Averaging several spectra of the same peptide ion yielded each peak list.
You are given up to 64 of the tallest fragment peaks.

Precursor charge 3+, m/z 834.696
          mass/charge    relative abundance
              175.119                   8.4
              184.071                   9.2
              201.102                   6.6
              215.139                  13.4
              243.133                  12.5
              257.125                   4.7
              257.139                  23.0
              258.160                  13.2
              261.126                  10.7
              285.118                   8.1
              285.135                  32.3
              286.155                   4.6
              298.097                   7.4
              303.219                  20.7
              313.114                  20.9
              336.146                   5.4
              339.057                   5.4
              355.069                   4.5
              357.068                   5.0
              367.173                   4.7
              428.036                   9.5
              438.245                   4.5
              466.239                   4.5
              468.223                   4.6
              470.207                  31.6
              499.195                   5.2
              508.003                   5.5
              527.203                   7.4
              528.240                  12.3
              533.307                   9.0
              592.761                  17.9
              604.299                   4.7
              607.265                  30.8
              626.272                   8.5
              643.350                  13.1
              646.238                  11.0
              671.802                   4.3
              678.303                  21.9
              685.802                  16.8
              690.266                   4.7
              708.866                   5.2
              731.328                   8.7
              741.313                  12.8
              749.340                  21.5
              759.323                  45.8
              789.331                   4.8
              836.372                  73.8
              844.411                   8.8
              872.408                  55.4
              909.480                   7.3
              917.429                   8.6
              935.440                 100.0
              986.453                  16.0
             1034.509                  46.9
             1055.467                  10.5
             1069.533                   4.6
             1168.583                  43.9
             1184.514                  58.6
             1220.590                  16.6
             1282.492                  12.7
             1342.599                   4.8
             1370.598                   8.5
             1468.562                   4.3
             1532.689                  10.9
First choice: HFC[Carbamidomethyl]GGSLIN[Deamidated]S[Phospho]QWVVSAAHC[Carbamidomethyl]YK 0.80 or HFC[Carbamidomethyl]GGSLINS[Phospho]Q[Deamidated]WVVSAAHC[Carbamidomethyl]YK 0.20
Positional isomers that this scan does not fully resolve.
Ions assigned, taking the likeliest candidate:
470.207 y3
607.265 y4
678.303 y5
749.340 y6
836.372 y7
935.440 y8
468.223 y8²⁺
1034.509 y9
1220.590 y10
285.135 b2
646.238 b6
759.323 b7
872.408 b8
1282.492 b11
1468.562 b12
917.429 y8-H2O
1532.689 y13-H3PO4
741.313 b7-H2O
1184.514 b11-H3PO4
592.761 b11-H3PO4²⁺
1370.598 b12-H3PO4
685.802 b12-H3PO4²⁺
257.139 a2
731.328 a7
844.411 a8
258.160 internal WV-CO
286.155 internal WV
298.097 internal HC[Carbamidomethyl]
367.173 internal SAAH

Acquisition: The sample was obtained from Escherichia coli. The data were collected using HCD fragmentation.